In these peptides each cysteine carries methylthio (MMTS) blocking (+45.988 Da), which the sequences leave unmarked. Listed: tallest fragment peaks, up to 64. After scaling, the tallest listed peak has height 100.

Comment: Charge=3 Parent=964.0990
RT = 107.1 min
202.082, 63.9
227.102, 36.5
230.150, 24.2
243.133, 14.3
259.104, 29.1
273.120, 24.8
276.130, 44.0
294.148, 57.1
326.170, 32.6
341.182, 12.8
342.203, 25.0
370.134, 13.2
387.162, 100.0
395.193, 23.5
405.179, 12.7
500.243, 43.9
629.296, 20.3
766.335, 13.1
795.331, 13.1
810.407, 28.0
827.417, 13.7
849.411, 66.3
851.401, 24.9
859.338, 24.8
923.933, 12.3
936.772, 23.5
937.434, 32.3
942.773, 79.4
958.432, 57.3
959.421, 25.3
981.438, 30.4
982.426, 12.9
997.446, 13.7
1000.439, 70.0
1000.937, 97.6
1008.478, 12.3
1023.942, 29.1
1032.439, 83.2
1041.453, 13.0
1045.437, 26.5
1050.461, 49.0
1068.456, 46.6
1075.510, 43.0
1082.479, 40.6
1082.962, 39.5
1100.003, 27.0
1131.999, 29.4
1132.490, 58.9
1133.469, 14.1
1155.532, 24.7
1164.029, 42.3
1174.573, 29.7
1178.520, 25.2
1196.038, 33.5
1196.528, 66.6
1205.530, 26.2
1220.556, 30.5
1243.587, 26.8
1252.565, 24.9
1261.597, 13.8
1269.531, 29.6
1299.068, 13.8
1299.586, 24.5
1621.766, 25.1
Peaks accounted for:
y(2) +M(+15.99)K: 294.15
y(7): 859.34
y(9) +SV: 1045.44
y(11) +HS: 1269.53
y(19)++: 1032.44
y(22)++ +EVV: 1196.04
y(23)++ +I: 1252.57
b(2) +NS: 202.08
b(3) +G: 259.10
b(4) +Q: 387.16
b(5) +I: 500.24
b(6) +E: 629.30
b(8) +VV: 827.42
b(10) +PE(+21.98): 1075.51
b(11) +V: 1174.57
b(12) +S: 1261.60
b(16): 1621.77
b(25)++: 1299.07
y(2)-CH4SO: 230.15
y(3)-H2O: 405.18
y(9)-CH4SO: 981.44
y(11)-CH4SO: 1205.53
y(19)-CH4SO++: 1000.44
y(19)-NH3++: 1023.94
y(22)-CH4SO++: 1164.03
b(4)-NH3: 370.13
b(8)-NH3: 810.41
b(12)-H2O: 1243.59
prec-CH4SO+++: 942.77
prec-NH3+++: 958.43
int IE: 243.13
int SGQ: 273.12
int IEV: 342.20
y(19)-CH4SO++ iso1: 1000.94
Proposed peptide: NSGQIEVVPEVSVSSSHSSVSSCLEM(+15.99)K with a sodium ion in place of a proton (+21.982 Da) (unlocalised) [strong]
Source protein: PHD finger protein 3 (PHF3, Q92576)
Position in protein: 203-229
Taxon: Homo sapiens
Observed mass: 2889.275 Da

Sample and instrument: Material from Homo sapiens was analysed. Sample details: strain: HEK293T; material: cells (anti-FLAG immunoprecipitate); time: 48 h after transfection; extract: glycine eluate, trypsin digest. Proteins were proteolysed with trypsin. The instrument was Q Exactive, and the fragmentation method was HCD.